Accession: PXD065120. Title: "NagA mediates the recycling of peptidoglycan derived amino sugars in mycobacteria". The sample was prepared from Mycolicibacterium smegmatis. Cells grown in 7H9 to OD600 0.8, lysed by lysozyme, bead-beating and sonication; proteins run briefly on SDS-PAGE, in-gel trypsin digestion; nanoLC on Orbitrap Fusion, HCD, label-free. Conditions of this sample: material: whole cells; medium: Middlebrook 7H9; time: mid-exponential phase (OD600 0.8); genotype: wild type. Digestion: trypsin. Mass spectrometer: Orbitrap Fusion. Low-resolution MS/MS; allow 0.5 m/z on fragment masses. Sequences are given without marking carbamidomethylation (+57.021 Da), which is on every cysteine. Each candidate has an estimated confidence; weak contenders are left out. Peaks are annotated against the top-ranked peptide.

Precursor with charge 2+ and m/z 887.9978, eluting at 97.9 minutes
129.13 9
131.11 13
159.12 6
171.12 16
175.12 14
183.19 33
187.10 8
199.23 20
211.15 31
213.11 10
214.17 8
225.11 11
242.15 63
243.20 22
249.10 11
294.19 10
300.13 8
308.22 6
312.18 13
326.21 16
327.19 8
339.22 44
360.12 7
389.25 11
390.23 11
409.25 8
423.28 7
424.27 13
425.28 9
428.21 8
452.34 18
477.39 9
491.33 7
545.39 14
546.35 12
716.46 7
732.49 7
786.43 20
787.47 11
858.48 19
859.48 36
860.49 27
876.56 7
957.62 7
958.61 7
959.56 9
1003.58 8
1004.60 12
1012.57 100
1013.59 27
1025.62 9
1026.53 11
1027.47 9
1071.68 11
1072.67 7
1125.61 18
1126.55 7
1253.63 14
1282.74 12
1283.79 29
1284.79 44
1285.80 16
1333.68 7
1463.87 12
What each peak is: 175.12 is y1, 786.43 is y7, 1012.57 is y9, 1125.61 is y10, 1253.63 is y11, 1463.87 is y13, 732.49 is y13 2+, 199.23 is b2, 312.18 is b3, 409.25 is b4, 294.19 is b3-H2O, 171.12 is a2, 787.47 is y7 isotope, 1013.59 is y9 isotope, 1126.55 is y10 isotope
Suggested sequence: TPLPIQLPEPMAAQLR
Reliability: very strong, 99%
Modifications: none; Measured neutral mass: 1773.981 Da; Stretches of unproven order: T1-P2, P8-E9, P10-L15